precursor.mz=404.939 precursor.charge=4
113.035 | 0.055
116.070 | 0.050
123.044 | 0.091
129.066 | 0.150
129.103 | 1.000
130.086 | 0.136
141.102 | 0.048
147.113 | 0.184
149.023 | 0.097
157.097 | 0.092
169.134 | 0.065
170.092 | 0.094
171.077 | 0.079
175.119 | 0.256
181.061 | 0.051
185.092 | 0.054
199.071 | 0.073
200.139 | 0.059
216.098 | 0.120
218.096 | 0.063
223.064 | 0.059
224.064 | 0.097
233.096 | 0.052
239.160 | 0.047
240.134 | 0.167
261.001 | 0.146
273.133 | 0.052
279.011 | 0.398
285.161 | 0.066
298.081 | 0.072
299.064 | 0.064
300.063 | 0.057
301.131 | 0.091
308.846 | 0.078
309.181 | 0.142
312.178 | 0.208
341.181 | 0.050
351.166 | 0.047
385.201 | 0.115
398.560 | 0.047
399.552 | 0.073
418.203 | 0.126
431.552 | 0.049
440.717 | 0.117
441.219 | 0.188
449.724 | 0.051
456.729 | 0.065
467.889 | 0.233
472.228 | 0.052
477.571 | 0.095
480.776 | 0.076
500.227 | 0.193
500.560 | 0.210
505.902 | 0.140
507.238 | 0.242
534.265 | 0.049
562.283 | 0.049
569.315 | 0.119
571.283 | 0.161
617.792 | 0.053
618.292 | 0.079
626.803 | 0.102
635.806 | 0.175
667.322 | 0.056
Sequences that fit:
1. TNMEKDEAEKEHR, probability 0.99
Formula: C64H105N21O26S
Protein's organism: Homo sapiens
Measured neutral mass: 1615.727 Da
Residues whose order the peaks leave open: A8-E9
Interpreted peaks: 175.119 y(1), 199.071 b(2)-NH3, 216.098 b(2), 285.161 y(4)(2+), 312.178 y(2), 351.166 y(11)(4+), 385.201 y(6)(2+), 440.717 y(7)-H2O(2+), 441.219 y(3), 449.724 y(7)(2+), 467.889 y(11)(3+), 505.902 y(12)(3+), 507.238 y(8)(2+), 562.283 y(9)-H2O(2+), 569.315 y(4), 571.283 y(9)(2+), 626.803 y(10)-H2O(2+), 635.806 y(10)(2+)

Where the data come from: Species listed for the study: Homo sapiens and Mus musculus. The digesting enzyme was trypsin. Analysis was carried out on Q Exactive.